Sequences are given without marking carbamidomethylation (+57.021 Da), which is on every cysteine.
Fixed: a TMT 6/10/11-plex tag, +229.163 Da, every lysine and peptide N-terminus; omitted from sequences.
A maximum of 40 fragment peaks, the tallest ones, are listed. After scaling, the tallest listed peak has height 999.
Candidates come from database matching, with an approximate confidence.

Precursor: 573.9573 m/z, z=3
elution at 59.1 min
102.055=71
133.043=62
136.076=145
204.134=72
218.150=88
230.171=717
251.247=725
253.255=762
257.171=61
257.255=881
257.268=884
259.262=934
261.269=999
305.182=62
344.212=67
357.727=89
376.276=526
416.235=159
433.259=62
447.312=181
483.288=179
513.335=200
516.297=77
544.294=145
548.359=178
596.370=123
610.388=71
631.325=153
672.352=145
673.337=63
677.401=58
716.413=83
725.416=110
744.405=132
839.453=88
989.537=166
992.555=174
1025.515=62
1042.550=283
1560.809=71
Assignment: GEQQYDCPHK
Conf.: 0.99
Lower-ranked matches: none
Modifications: only the fixed ones
Calculated mass: 1718.8452 Da
Matched intensity: 24%
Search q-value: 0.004
Taxon: Mytilus galloprovincialis
Observed mass: 1718.850 Da
Order taken from the database: G1-E2, Y5-C7
Peaks accounted for: 102.055 (Imm-E) | 133.043 (Imm-C(cam)) | 136.076 (Imm-Y) | 230.171 (tag ion) | 257.171 (y2++) | 376.276 (y1) | 416.235 (b2) | 513.335 (y2) | 516.297 (a3) | 544.294 (b3) | 610.388 (y3) | 672.352 (b4)

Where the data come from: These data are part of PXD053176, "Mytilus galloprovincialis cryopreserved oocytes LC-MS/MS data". The analysed material came from Mytilus galloprovincialis. The sample: material: oocytes; multiplexed conditions: seawater control, DMSO 1.5 M, ethylene glycol 1.5 M, each cryoprotectant with flash freezing or monitored slow freezing; fraction: 2. Peptides were produced with trypsin as the protease. Acquisition was done on LTQ Orbitrap Elite.